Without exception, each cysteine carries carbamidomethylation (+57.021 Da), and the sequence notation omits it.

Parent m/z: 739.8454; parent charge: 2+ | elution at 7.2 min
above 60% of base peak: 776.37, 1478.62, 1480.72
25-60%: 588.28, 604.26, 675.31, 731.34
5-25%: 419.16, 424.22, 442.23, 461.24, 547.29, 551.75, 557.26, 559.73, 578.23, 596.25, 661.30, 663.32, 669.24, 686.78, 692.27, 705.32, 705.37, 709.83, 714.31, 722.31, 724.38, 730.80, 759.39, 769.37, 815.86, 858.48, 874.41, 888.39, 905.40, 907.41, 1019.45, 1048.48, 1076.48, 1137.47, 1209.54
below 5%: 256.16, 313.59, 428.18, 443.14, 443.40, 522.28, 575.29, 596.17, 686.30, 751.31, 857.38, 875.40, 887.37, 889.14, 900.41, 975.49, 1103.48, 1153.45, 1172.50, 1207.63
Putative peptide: GTLSTNETSANNNR [99%]
Calculated mass: 1477.6757 Da
Precursor mass error: +0.4 ppm
Protein match: Outer membrane autotransporter barrel domain protein (Amuc_1283, B2URM3)
Location: 1892-1905
Measured neutral mass: 1477.676 Da
Peak annotations:
  776.37 y7
  675.31 y6
  604.26 y11^2
  588.28 y5
  905.40 y8
  551.75 y10-H2O^2
  557.26 b6-NH3
  1048.48 a11
  442.23 b5-H2O
  1019.45 y9
  1076.48 b11
  686.30 b7-NH3
  1103.48 y10-NH3
  1172.50 b12-H2O

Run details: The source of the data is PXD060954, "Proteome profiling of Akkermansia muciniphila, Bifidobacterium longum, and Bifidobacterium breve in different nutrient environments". Species of origin: Akkermansia muciniphila ATCC BAA-835. The sample: strain: ATCC BAA-835; treatment: monoculture; medium: BHI base medium; material: cell pellet; time: 24 h. Proteolysis was carried out with trypsin. The mass spectrometer was timsTOF Pro.